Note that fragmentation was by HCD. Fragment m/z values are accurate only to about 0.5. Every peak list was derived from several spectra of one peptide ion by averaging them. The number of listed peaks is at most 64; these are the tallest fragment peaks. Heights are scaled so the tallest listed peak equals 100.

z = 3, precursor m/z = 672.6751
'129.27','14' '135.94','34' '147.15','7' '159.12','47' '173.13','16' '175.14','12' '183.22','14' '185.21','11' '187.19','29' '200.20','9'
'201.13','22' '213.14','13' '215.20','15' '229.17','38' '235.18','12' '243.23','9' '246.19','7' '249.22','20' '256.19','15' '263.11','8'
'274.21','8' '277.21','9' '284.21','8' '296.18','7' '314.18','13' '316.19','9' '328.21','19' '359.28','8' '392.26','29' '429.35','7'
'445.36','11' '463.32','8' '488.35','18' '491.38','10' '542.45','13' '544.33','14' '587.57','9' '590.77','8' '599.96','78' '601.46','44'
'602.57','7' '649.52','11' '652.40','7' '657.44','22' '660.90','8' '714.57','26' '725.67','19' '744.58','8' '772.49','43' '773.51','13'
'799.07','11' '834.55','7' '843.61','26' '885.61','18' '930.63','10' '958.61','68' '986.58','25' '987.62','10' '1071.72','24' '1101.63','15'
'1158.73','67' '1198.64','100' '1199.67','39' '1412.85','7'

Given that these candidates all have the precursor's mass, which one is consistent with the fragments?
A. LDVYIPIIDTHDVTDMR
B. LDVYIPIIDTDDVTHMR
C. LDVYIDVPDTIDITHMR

C: LDVYIDVPDTIDITHMR.

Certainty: secure, 99%
Assignments:
| m/z | ion |
|---|---|
| 175.14 | y1 |
| 201.13 | a2 |
| 229.17 | b2 |
| 246.19 | b4(2+) |
| 328.21 | b3 |
| 463.32 | a4 |
| 491.38 | b4 |
| 542.45 | y9-H2O(2+) |
| 544.33 | y4 |
| 599.96 | y10(2+) |
| 649.52 | y11(2+) |
| 657.44 | y5 |
| 772.49 | y6 |
| 773.51 | y6 13C |
| 885.61 | y7 |
| 986.58 | y8 |
| 987.62 | y8 13C |
| 1101.63 | y9 |
| 1198.64 | y10 |
| 1199.67 | y10 13C |
| 1412.85 | y12 |